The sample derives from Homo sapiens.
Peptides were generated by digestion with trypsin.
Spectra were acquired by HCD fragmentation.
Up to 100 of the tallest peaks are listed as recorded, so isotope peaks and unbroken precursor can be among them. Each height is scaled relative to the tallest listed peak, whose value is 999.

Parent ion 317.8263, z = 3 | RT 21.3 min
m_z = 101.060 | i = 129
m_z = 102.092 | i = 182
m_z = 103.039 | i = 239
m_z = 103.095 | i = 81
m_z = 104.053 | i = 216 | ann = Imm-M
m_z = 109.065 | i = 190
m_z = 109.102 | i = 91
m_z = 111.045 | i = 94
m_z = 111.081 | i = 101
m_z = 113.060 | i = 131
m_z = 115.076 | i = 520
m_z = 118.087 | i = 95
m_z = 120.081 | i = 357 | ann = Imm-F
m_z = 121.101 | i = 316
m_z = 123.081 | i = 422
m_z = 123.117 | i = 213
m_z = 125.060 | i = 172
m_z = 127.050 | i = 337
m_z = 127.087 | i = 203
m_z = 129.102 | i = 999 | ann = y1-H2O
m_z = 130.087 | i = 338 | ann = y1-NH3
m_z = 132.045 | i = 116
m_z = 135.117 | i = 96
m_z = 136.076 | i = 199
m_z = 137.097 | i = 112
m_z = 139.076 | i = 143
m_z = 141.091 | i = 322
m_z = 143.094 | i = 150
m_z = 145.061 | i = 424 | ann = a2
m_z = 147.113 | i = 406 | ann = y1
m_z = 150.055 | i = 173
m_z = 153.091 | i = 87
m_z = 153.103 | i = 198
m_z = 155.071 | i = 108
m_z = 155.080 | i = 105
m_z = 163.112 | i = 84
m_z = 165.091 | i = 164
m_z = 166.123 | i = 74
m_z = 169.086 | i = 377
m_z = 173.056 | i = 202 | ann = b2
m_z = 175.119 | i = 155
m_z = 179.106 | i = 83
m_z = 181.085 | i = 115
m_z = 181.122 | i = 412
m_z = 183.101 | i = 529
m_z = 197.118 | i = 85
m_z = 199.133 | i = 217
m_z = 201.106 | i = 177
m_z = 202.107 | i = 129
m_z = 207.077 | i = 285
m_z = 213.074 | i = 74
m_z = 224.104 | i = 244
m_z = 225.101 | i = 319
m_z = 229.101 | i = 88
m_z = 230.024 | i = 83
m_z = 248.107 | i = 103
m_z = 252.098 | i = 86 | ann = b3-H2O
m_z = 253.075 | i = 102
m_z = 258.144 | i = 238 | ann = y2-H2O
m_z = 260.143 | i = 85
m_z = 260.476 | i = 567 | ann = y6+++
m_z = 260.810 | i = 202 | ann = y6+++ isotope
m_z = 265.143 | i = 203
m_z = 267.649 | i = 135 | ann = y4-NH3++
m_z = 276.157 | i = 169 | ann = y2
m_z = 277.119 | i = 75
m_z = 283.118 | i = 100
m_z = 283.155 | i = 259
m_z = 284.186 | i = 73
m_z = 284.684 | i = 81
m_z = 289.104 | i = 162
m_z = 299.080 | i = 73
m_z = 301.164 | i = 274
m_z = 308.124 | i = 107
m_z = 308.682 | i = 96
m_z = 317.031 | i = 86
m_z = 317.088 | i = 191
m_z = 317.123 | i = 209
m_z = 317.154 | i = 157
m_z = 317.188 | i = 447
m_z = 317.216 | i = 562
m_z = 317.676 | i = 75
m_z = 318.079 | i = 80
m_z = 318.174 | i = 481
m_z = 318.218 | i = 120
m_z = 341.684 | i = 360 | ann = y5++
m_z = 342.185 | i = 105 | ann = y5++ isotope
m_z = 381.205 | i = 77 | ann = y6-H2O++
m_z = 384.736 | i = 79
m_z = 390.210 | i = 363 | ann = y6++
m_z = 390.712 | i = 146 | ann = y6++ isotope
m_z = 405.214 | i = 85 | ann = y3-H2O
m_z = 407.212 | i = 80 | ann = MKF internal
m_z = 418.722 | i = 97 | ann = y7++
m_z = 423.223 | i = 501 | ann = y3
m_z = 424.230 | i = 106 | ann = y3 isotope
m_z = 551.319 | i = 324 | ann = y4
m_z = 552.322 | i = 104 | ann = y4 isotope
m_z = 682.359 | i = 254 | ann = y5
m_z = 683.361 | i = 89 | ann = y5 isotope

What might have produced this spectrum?
DGPMKFEK
Posterior probability: 99%
Not ruled out: n/a